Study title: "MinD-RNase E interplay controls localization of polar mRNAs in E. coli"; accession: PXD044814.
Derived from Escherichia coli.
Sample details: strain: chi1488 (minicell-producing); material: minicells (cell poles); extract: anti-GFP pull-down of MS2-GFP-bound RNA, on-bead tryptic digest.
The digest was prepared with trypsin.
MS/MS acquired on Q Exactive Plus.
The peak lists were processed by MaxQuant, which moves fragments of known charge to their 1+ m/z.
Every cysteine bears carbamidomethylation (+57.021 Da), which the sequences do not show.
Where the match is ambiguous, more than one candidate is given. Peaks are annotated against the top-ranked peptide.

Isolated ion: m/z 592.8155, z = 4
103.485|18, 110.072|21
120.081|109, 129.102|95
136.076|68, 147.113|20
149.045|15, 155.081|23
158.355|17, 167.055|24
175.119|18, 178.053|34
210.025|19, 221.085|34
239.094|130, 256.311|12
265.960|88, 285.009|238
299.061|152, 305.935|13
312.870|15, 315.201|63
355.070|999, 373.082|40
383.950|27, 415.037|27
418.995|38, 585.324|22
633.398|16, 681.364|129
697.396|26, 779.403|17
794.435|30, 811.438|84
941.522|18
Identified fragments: y1 +K = 147.113, y3 +PA = 315.201, y7 = 681.364, y9 +FL = 941.522, y15(2+) = 779.403, b6 = 697.396, b7 +N = 811.438, y1-18 = 129.102, immonium H = 110.072, immonium F = 120.081, immonium Y = 136.076
Top hit: ALRDQLNPGEYGLFLGTAHPAK, 90%
Modified residues: none
Calculated mass: 2367.2335 Da
Precursor mass error: -0.3 ppm
Backbone bonds with an ion: 6 of 21
Protein: Threonine synthase (thrC, P00934)
Position in protein: 360-381
Taxon: Escherichia coli